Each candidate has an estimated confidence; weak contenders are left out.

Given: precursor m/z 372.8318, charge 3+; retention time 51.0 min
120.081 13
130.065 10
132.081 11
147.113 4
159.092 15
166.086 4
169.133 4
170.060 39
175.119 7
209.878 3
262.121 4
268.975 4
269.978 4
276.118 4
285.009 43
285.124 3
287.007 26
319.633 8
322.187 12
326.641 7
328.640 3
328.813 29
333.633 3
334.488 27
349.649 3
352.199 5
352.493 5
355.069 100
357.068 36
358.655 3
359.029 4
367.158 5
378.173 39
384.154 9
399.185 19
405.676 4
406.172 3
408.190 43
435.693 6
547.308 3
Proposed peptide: DWVLNEFR with a calcium ion in place of two protons (+37.947 Da); the site is not settled
ID confidence: 0.90
Competing matches: none found
Protein match: Probable ATP-dependent RNA helicase DDX17 (DDX17, Q92841)
Observed mass: 1115.474 Da
Annotation: 408.19 [y6++], 334.49 [y7+++], 399.19 [y6-H2O++], 159.09 [immonium W], 120.08 [immonium F], 322.19 [y2], 175.12 [y1], 367.16 [p-NH3+++], 358.66 [y5++], 349.65 [y5-H2O++]

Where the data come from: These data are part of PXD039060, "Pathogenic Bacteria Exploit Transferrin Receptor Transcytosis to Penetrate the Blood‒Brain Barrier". The material is from Homo sapiens. Recorded for this sample: strain: HBMEC (human brain microvascular endothelial cells). The protease used was trypsin. Instrument: Q Exactive HF (fragmentation by HCD).